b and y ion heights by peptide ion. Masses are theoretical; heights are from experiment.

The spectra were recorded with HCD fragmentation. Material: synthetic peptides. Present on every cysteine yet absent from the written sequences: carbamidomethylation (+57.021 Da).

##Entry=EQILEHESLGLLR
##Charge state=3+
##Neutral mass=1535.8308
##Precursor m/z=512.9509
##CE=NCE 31
175.119: 1.00 <y1>
258.108: 0.25 <b2>
286.200: 0.02 <y5++>
288.203: 0.26 <y2>
371.193: 0.03 <b3>
401.287: 0.10 <y3>
458.309: 0.62 <y4>
462.767: 0.99 <y8++>
484.277: 0.05 <b4>
527.288: 0.39 <y9++>
568.783: 0.01 <b10++>
571.393: 0.18 <y5>
583.830: 0.79 <y10++>
613.319: 0.01 <b5>
640.372: 0.40 <y11++>
658.425: 0.49 <y6>
750.378: 0.01 <b6>
787.467: 0.41 <y7>
879.421: 0.05 <b7>
924.526: 0.23 <y8>
1053.569: 0.06 <y9>

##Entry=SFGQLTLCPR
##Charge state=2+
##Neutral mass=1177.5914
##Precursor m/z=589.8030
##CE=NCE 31
175.119: 1.00 <y1>
235.108: 0.50 <b2>
272.172: 0.33 <y2>
292.129: 0.15 <b3>
323.671: 0.01 <y5++>
432.202: 0.11 <y3>
533.272: 0.07 <b5>
545.286: 0.40 <y4>
546.287: 0.11 <y9++>
646.334: 0.60 <y5>
759.418: 0.32 <y6>
887.477: 0.16 <y7>
944.498: 0.42 <y8>

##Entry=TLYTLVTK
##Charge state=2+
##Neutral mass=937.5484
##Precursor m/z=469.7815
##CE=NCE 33
147.113: 0.23 <y1>
215.139: 1.00 <b2>
248.160: 0.53 <y2>
347.229: 0.24 <y3>
378.202: 0.18 <b3>
460.313: 0.16 <y4>
479.250: 0.03 <b4>
561.361: 0.22 <y5>
724.424: 0.73 <y6>
837.508: 0.05 <y7>

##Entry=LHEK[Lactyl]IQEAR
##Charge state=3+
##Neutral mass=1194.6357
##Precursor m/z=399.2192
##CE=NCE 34
175.119: 1.00 <y1>
246.156: 0.57 <y2>
251.150: 0.84 <b2>
252.132: 0.02 <y4++>
290.658: 0.05 <b4++>
375.199: 0.44 <y3>
380.193: 0.74 <b3>
503.257: 0.46 <y4>
580.309: 0.50 <b4>
616.341: 0.05 <y5>
693.393: 0.03 <b5>
816.457: 0.02 <y6>

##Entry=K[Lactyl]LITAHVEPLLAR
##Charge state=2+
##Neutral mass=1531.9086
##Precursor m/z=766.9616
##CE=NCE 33
175.119: 0.58 <y1>
246.156: 0.06 <y2>
314.207: 0.61 <b2>
427.292: 0.26 <b3>
467.777: 0.28 <y8++>
503.296: 0.25 <y9++>
528.339: 0.08 <b4>
553.819: 0.25 <y10++>
569.377: 0.54 <y5>
599.376: 0.06 <b5>
610.362: 0.30 <y11++>
666.904: 0.18 <y12++>
698.420: 0.41 <y6>
736.435: 0.19 <b6>
797.488: 0.50 <y7>
835.504: 0.05 <b7>
934.547: 0.93 <y8>
964.546: 0.12 <b8>
1005.584: 0.49 <y9>
1106.632: 1.00 <y10>
1219.716: 0.41 <y11>
1332.800: 0.05 <y12>

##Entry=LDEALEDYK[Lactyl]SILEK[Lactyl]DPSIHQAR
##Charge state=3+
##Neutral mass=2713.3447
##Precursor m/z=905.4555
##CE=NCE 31
175.119: 0.53 <y1>
229.118: 0.75 <b2>
246.156: 0.16 <y2>
312.682: 0.02 <y5++>
356.198: 0.03 <y6++>
358.161: 0.45 <b3>
374.215: 0.28 <y3>
404.725: 0.13 <y7++>
429.198: 0.38 <b4>
462.238: 0.17 <y8++>
511.274: 0.40 <y4>
575.269: 0.02 <b9++>
624.358: 0.08 <y5>
626.818: 0.07 <y10++>
671.325: 0.07 <b6>
675.327: 0.01 <b11++>
683.360: 0.17 <y11++>
739.902: 0.04 <y12++>
783.418: 0.18 <y13++>
786.352: 0.07 <b7>
808.442: 1.00 <y7>
923.469: 0.29 <y8>
965.007: 0.03 <y15++>
1022.521: 0.06 <y16++>
1087.042: 0.04 <y17++>
1102.547: 0.02 <b18++>
1123.585: 0.21 <y9>
1143.584: 0.12 <y18++>
1149.531: 0.03 <b9>
1236.563: 0.06 <b10>
1243.624: 0.06 <y20++>
1252.628: 0.17 <y10>
1365.712: 0.38 <y11>
1462.731: 0.01 <b12>

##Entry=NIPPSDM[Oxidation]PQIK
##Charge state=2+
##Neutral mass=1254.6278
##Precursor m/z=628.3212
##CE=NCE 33
147.113: 0.20 <y1>
228.134: 0.18 <b2>
260.197: 0.06 <y2>
325.187: 0.03 <b3>
466.231: 0.28 <y8++>
485.308: 0.08 <y4>
514.758: 1.00 <y9++>
632.344: 0.09 <y5>
747.371: 0.02 <y6>
834.403: 0.08 <y7>
931.455: 0.28 <y8>
1028.508: 0.31 <y9>

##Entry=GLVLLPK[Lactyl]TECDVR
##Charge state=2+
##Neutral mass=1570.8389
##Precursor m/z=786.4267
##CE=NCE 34
171.113: 0.21 <b2>
175.119: 0.14 <y1>
270.181: 1.00 <b3>
274.187: 0.52 <y2>
383.265: 0.36 <b4>
389.214: 0.02 <y3>
496.349: 0.04 <b5>

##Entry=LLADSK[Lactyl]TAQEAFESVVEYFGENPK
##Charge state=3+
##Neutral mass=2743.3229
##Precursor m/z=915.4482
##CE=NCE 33
147.113: 0.10 <y1>
227.175: 0.23 <b2>
244.129: 0.02 <y4++>
244.166: 0.46 <y2>
298.213: 0.05 <b3>
358.208: 0.38 <y3>
413.239: 0.08 <b4>
436.740: 0.02 <b8++>
487.251: 0.10 <y4>
500.271: 0.03 <b5>
500.769: 0.06 <b9++>
544.273: 0.56 <y5>
565.290: 0.32 <b10++>
600.809: 0.18 <b11++>
674.343: 0.06 <b12++>
691.341: 0.52 <y6>
699.333: 0.01 <y12++>
700.388: 0.14 <b6>
738.864: 0.04 <b13++>
782.380: 0.04 <b14++>
801.435: 0.16 <b7>
854.404: 0.62 <y7>
872.472: 0.14 <b8>
983.447: 0.72 <y8>
1000.531: 0.20 <b9>
1082.515: 1.00 <y9>
1129.573: 0.30 <b10>
1181.584: 0.15 <y10>
1200.611: 0.46 <b11>
1268.616: 0.27 <y11>
1347.679: 0.06 <b12>
1397.658: 0.13 <y12>
1476.722: 0.02 <b13>
1544.727: 0.07 <y13>
1563.754: 0.02 <b14>
1615.764: 0.02 <y14>

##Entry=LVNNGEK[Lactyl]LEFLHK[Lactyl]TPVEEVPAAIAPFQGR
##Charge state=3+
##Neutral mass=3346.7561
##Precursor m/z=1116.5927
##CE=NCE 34
175.119: 0.03 <y1>
213.160: 0.06 <b2>
232.140: 0.02 <y2>
327.203: 0.05 <b3>
338.182: 0.03 <y6++>
360.199: 0.02 <y3>
514.288: 0.02 <y10++>
604.320: 0.17 <y5>
665.356: 0.02 <b11++>
675.357: 0.17 <y6>
788.441: 0.10 <y7>
827.426: 0.02 <b7>
841.449: 0.01 <y16++>
859.478: 0.09 <y8>
930.516: 0.06 <y9>
941.507: 0.03 <y17++>
1027.568: 1.00 <y10>
1126.637: 0.08 <y11>
1255.679: 0.05 <y12>
1384.722: 0.06 <y13>
1466.764: 0.02 <b12>
1483.790: 0.02 <y14>
1494.789: 0.01 <b26++>
1580.843: 0.13 <y15>
1681.891: 0.03 <y16>
1767.928: 0.03 <b14>
1882.007: 0.03 <y17>

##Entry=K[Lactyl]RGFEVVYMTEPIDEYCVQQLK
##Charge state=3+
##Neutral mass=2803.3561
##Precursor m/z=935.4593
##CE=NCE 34
147.113: 0.39 <y1>
260.197: 0.06 <y2>
388.255: 0.09 <y3>
395.216: 0.08 <b6++>
444.751: 0.14 <b7++>
516.314: 0.13 <y4>
526.282: 0.11 <b8++>
615.382: 0.07 <y5>
642.326: 0.04 <b10++>
690.357: 0.17 <b5>
789.425: 0.36 <b6>
888.494: 1.00 <b7>
1015.482: 0.08 <b16++>
1051.557: 0.52 <b8>
1283.645: 0.08 <b10>
1295.630: 0.06 <y10>
1412.688: 0.33 <b11>

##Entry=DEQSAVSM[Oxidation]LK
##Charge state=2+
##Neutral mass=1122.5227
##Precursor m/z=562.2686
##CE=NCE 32
147.113: 1.00 <y1>
245.077: 0.63 <b2>
260.197: 0.12 <y2>
332.689: 0.02 <y6++>
373.135: 0.28 <b3>
407.232: 0.10 <y3>
440.234: 0.04 <y8++>
460.167: 0.08 <b4>
494.264: 0.87 <y4>
531.205: 0.03 <b5>
593.333: 0.61 <y5>
664.370: 0.32 <y6>
751.402: 0.76 <y7>
864.340: 0.01 <b8>
879.460: 0.09 <y8>
1008.503: 0.01 <y9>

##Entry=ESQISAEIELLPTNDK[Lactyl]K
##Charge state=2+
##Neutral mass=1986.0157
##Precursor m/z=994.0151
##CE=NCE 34
147.113: 0.07 <y1>
345.140: 0.13 <b3>
347.229: 0.23 <y2>
458.225: 0.07 <b4>
462.256: 0.07 <y3>
576.299: 0.08 <y4>
745.336: 0.06 <b7>
774.399: 1.00 <y6>
887.483: 0.29 <y7>
1000.567: 0.07 <y8>
1129.610: 0.08 <y9>
1242.694: 0.08 <y10>
1371.737: 0.06 <y11>
1529.806: 0.10 <y13>